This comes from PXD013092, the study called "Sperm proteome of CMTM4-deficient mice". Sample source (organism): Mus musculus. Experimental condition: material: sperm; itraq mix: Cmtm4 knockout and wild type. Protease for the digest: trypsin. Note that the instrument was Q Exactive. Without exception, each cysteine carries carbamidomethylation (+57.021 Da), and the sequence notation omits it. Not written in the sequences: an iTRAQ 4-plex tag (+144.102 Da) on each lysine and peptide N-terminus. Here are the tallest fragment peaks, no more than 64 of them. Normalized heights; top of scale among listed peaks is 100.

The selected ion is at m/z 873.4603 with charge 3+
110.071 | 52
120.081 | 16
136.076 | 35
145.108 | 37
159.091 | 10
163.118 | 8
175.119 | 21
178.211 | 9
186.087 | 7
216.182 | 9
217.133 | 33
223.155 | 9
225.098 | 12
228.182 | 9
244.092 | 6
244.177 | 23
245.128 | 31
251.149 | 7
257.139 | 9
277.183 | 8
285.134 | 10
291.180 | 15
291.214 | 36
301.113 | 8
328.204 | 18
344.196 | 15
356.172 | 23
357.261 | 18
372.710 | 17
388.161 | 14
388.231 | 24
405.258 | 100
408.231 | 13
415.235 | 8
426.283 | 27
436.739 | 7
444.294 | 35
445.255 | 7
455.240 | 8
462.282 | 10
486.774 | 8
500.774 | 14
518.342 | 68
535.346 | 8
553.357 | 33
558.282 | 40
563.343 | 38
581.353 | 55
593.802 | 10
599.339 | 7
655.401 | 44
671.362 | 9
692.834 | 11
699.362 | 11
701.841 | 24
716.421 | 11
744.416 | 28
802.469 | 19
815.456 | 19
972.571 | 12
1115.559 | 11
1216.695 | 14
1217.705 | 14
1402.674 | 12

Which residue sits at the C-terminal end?
K, lysine.

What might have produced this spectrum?
- VISHYAGQDATDPFVAFHINK [99%]

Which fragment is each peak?
* 110.07 = imm H
* 120.08 = imm F
* 136.08 = imm Y
* 145.11 = cleaved tag
* 186.09 = internal-GQ
* 216.18 = a1
* 217.13 = internal-PF-CO
* 223.16 = internal-HI-CO
* 225.10 = internal-SH
* 244.09 = internal-QD
* 244.18 = b1
* 245.13 = internal-PF
* 251.15 = internal-HI
* 257.14 = internal-FH-CO
* 285.13 = internal-FH
* 291.18 = b4²⁺
* 291.21 = y1
* 301.11 = internal-GQD
* 328.20 = y4²⁺
* 344.20 = internal-PFV
* 356.17 = internal-AFH
* 357.26 = b2
* 372.71 = b5²⁺
* 388.16 = internal-SHY
* 388.23 = y2-NH3
* 405.26 = y2
* 408.23 = b6²⁺
* 415.24 = internal-PFVA
* 426.28 = b3-H2O
* 436.74 = b7²⁺
* 444.29 = b3
* 455.24 = internal-VAFH
* 500.77 = b8²⁺
* 518.34 = y3
* 553.36 = a4
* 558.28 = b9²⁺
* 563.34 = b4-H2O
* 581.35 = b4
* 593.80 = b10²⁺
* 655.40 = y4
* 692.83 = b12-H2O²⁺
* 699.36 = internal-PFVAFH
* 701.84 = b12²⁺
* 716.42 = a5
* 744.42 = b5
* 802.47 = y5
* 815.46 = b6
* 972.57 = y7
* 1115.56 = b9
* 1216.70 = y9
* 1217.71 = y9 iso1
* 1402.67 = b12

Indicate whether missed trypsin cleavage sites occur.
None were missed.